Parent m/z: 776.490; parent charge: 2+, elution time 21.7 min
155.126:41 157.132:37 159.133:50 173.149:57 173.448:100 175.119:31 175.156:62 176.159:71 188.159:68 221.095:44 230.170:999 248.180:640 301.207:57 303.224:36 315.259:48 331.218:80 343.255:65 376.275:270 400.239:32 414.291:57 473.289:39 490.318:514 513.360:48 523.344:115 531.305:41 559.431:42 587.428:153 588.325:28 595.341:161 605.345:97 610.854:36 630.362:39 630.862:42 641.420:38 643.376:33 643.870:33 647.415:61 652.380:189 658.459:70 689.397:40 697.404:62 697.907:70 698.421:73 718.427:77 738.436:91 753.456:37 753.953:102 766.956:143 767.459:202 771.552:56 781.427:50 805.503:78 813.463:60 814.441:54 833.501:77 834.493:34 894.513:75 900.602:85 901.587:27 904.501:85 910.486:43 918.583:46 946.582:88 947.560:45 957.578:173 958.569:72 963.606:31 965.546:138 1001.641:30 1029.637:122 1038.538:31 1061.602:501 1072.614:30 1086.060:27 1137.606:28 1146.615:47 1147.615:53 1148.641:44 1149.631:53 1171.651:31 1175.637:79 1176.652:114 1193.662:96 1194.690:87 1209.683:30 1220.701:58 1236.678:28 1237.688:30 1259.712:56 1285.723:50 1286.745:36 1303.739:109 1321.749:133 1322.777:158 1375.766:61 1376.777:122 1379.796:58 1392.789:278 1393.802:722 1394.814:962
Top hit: [+229.1629]-K[+229.1629]ALEEFK[+229.1629] (confidence 90%)
Molecular formula: C64[13C]12H125N12[15N]3O18; Explained intensity: 22%; Bonds covered: 6 of 6; Residues whose order the peaks leave open: none
Annotated peaks:
whole tag: 230.17
y1: 376.28
y3: 652.38
b1: 587.43
y6: 965.55
b5: 1029.64
y2: 523.34
b4: 900.60
y5: 894.51
b2: 658.46
b3: 771.55
y4: 781.43
a1: 559.43
a5: 1001.64

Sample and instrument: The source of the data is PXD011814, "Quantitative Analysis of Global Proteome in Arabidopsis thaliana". Sample origin: Arabidopsis thaliana. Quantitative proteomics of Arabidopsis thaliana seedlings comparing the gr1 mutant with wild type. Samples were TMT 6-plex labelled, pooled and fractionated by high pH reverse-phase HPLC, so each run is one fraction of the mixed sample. Recorded for this sample: material: seedling. For digestion, trypsin was used. Fragmentation: HCD; instrument: Q Exactive.